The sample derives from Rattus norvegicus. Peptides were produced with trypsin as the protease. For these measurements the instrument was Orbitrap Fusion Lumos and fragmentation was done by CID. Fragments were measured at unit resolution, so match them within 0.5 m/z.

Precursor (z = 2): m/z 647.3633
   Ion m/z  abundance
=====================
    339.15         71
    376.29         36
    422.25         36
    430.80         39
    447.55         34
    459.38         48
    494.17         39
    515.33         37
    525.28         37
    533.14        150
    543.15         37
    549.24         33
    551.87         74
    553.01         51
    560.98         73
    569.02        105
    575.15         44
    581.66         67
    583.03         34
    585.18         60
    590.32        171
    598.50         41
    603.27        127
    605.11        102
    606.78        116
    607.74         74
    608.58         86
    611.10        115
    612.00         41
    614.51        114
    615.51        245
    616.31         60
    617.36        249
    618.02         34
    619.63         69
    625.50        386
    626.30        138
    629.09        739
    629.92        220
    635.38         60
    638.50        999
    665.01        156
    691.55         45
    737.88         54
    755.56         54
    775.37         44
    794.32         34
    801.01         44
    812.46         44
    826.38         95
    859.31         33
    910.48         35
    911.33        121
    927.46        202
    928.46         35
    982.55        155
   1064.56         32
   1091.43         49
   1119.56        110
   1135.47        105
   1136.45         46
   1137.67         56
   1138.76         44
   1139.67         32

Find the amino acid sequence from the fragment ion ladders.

The precursor's neutral mass is 1292.712 Da, given m/z 647.3633 and charge 2+.

From a start of water plus a proton (19.018), the y ions read from the C-terminal end:
y? 626.30: +607.28 = a gap, not read here
y? 826.38: +200.08 = perhaps A + E, or L/I + S, or T + V (order unknown)
y? 927.46: +101.08 = T
From: last y ion; to: whole peptide (MH+); difference: 366.26 = H with the terminal +229.16

b ladder, starting at 1.007 for a proton, read from the N-terminus:
b? 812.46: +811.45 = a gap, not read here
b? 911.33: +98.87 = V
b? 982.55: +71.22 = A
b? 1119.56: +137.01 = H
Delta (MH+ - H2O - last b): 156.15 = R

Joining the ladders at b 812.46 and y 626.30: 144.03 = perhaps G + S (order unknown)

Combined: [TMT6plex]-HT[200.08][144.03]VAHR. These steps give only the mass of each gap.

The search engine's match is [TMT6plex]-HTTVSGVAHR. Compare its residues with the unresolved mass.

Gap 200.08 -> TV (200.116)
Gap 144.03 -> SG (144.053)
Total: 1292.715 Da calculated, 1292.712 Da from the precursor.

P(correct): 99%
Peak annotations: 626.30 -> y6; 826.38 -> y8; 927.46 -> y9; 812.46 -> b6; 911.33 -> b7; 982.55 -> b8; 1119.56 -> b9; 910.48 -> y9-NH3; 794.32 -> b6-H2O; 339.15 -> a1; 638.50 -> precursor-H2O++; 928.46 -> y9 M+1